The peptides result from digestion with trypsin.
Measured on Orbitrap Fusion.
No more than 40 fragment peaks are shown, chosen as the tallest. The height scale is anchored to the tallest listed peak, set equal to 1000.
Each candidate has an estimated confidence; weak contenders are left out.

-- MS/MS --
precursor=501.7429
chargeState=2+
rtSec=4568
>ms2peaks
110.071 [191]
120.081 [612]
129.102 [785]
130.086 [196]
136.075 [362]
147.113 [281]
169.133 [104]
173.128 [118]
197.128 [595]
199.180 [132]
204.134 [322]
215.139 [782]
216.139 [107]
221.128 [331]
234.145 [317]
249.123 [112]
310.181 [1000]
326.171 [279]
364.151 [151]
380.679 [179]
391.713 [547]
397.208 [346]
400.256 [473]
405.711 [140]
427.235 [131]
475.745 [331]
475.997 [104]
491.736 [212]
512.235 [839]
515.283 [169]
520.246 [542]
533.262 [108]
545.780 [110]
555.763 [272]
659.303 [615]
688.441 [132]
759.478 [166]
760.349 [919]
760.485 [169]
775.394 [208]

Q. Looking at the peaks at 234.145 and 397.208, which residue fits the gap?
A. A residue mass of 163.063, that of tyrosine (Y), matches the observed gap of 163.063.

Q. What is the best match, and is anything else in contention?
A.
- EITFDYSK [99%]

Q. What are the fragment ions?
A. [(147.113, "y1"), (234.145, "y2"), (397.208, "y3"), (512.235, "y4"), (659.303, "y5"), (760.349, "y6"), (380.679, "y6^2"), (129.102, "y1-H2O"), (130.086, "y1-NH3"), (326.171, "b3-H2O"), (215.139, "a2"), (221.128, "int. TF-CO"), (249.123, "int. TF"), (364.151, "int. TFD"), (120.081, "imm F"), (136.075, "imm Y")]

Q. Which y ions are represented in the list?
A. y1, y2, y3, y4, y5 and y6.

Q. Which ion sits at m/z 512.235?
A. The ion y4 gives the peak at m/z 512.235; it corresponds to the last 4 residues (DYSK), charge 1+.

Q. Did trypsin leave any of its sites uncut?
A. No site was missed.

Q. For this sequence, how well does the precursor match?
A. Theoretical m/z 501.7426; mass error +0.7 ppm.